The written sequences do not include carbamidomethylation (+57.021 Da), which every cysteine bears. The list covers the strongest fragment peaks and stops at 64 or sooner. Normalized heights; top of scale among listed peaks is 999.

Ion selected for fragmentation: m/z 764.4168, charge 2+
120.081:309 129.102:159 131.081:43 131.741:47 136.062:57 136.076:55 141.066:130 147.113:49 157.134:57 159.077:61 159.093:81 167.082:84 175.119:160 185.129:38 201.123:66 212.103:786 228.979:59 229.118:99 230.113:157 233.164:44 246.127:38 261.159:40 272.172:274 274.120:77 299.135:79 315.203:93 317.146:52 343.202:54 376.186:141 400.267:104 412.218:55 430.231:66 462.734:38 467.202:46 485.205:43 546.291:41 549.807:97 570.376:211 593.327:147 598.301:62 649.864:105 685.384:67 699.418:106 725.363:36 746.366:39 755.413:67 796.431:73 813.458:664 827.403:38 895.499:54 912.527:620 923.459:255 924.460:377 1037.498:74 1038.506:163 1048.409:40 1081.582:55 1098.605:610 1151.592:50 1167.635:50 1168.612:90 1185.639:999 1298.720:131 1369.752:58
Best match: GTALSWVNEGLKPR (99%)
Mods: none | Intensity explained: 70% | Cleavages seen: 11 of 13 | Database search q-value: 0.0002 | Neutral mass: 1526.819 Da
Fragment annotation:
120.081 309 n/a
129.102 159 n/a
131.081 43 a2
131.741 47 n/a
136.062 57 n/a
136.076 55 n/a
141.066 130 b2-H2O
147.113 49 n/a
157.134 57 int AL-CO
159.077 61 b2
159.093 81 immonium W
167.082 84 n/a
175.119 160 y1
185.129 38 int AL
201.123 66 int LS
212.103 786 b3-H2O
228.979 59 n/a
229.118 99 n/a
230.113 157 b3
233.164 44 n/a
246.127 38 n/a
261.159 40 n/a
272.172 274 y2
274.120 77 int SW
299.135 79 n/a
315.203 93 n/a
317.146 52 n/a
343.202 54 n/a
376.186 141 n/a
400.267 104 y3
412.218 55 b5-H2O
430.231 66 b5
462.734 38 n/a
467.202 46 n/a
485.205 43 n/a
546.291 41 n/a
549.807 97 y9++
570.376 211 y5
593.327 147 y10++
598.301 62 b6-H2O
649.864 105 y11++
685.384 67 y12++
699.418 106 y6
725.363 36 n/a
746.366 39 n/a
755.413 67 precursor-H2O++
796.431 73 y7-NH3
813.458 664 y7
827.403 38 n/a
895.499 54 y8-NH3
912.527 620 y8
923.459 255 n/a
924.460 377 n/a
1037.498 74 n/a
1038.506 163 n/a
1048.409 40 n/a
1081.582 55 y9-NH3
1098.605 610 y9
1151.592 50 n/a
1167.635 50 y10-H2O
1168.612 90 y10-NH3
1185.639 999 y10
1298.720 131 y11
1369.752 58 y12
Looks chimeric with: LDFLNPTGSYKDR, charge 2, m/z 763.39; its peaks: b2 229.118, b3 376.186, y6 725.363, y8 923.459, y9 1037.498

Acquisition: Recorded for this sample: organism: Metallosphaera javensis and Candidatus Micrarchaeota ARM-1; material: whole cells; treatment: co-culture with symbiont ARM-1. Proteolysis: trypsin. Instrument and fragmentation method: Orbitrap Exploris 480, HCD.